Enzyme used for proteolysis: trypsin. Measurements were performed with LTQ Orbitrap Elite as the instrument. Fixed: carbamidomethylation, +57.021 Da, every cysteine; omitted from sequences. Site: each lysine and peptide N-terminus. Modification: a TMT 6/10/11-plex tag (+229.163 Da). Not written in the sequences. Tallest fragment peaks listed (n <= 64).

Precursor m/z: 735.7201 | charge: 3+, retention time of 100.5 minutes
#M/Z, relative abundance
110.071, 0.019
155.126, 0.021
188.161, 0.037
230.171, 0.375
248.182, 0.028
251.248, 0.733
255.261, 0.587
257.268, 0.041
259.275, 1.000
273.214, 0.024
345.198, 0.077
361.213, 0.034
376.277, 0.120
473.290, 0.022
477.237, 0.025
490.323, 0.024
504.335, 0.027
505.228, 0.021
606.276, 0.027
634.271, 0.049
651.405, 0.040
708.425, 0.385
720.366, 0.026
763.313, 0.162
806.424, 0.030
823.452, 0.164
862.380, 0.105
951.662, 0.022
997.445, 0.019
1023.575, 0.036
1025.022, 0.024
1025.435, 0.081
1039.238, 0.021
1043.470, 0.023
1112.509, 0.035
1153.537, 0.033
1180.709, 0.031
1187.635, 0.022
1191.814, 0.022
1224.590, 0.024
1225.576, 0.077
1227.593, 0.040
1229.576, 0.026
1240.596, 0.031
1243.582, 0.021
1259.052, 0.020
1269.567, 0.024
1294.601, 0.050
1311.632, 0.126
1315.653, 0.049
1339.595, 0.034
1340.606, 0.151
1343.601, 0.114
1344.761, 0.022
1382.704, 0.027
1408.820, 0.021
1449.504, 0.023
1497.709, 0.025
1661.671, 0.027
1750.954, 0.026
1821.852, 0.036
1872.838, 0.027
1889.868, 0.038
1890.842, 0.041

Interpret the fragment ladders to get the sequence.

Precursor at m/z 735.7201 and 3+, hence neutral mass 2204.138 Da.

Beginning at water plus a proton (19.018), read the y ions from the C-terminus:
y1 376.277: +357.259 = K(+229.16)
y2 504.335: +128.058 = Q
y3 651.405: +147.070 = F
y4 708.425: +57.020 = G
y5 823.452: +115.027 = a gap consistent with D
y6 1180.709: +357.257 = K(+229.16)
What remains between the final y ion and the whole peptide (MH+)? 1024.44 = residues left unassigned

The b series goes from the N-terminus, and its starting value is a proton (1.007):
b1 345.198: +344.191 = D with the terminal +229.16
b2 505.228: +160.030 = C(+57.02)
b3 634.271: +129.043 = E
b4 763.313: +129.042 = E
b5 862.380: +99.067 = V
b7 1382.704: +520.324 = possibly K(+229.16) + Y (order not shown)

Across the two ladders, b 862.380 to the complement of y 1180.709: 163.06 = Y

Partial sequence: DCEEVYK{115.027}GFQK.

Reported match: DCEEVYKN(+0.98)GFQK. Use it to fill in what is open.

115.027 = N(+0.98) (calculated 115.027)
Total: 2204.139 Da calculated, 2204.138 Da from the precursor.

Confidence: confident
Assignments:
230.171: whole tag
345.198: b(1)+
376.277: y(1)+
477.237: a(2)+
504.335: y(2)+
505.228: b(2)+
606.276: a(3)+
634.271: b(3)+
651.405: y(3)+
708.425: y(4)+
763.313: b(4)+
806.424: y(5)-NH3+
823.452: y(5)+
862.380: b(5)+
1180.709: y(6)+
1382.704: b(7)+